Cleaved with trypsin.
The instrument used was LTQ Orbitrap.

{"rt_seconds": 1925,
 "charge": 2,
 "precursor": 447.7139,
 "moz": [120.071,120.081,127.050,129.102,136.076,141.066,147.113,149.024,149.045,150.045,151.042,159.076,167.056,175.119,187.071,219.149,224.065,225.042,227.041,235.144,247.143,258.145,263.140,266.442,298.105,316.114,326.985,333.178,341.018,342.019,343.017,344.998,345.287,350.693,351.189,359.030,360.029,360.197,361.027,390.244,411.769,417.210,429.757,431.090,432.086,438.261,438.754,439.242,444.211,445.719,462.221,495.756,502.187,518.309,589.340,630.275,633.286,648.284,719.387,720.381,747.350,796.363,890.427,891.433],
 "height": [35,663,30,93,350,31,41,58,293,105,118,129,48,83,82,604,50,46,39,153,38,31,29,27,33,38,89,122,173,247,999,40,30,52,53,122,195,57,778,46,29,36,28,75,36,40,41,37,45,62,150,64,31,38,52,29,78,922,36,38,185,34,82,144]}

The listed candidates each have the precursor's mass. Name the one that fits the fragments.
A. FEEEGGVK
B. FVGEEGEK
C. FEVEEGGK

B, namely FVGEEGEK. Series b and y, matched ions: 2 for A, 6 for B and 2 for C.

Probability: 99%
Labelled peaks: 120.081 = imm. F, 129.102 = y1-H2O, 147.113 = y1, 219.149 = a2, 247.143 = b2, 258.145 = y2-H2O, 298.105 = int(GEE-H2O), 316.114 = int(GEE), 333.178 = y3, 444.211 = y4-H2O, 462.221 = y4, 630.275 = y6-H2O, 648.284 = y6, 747.350 = y7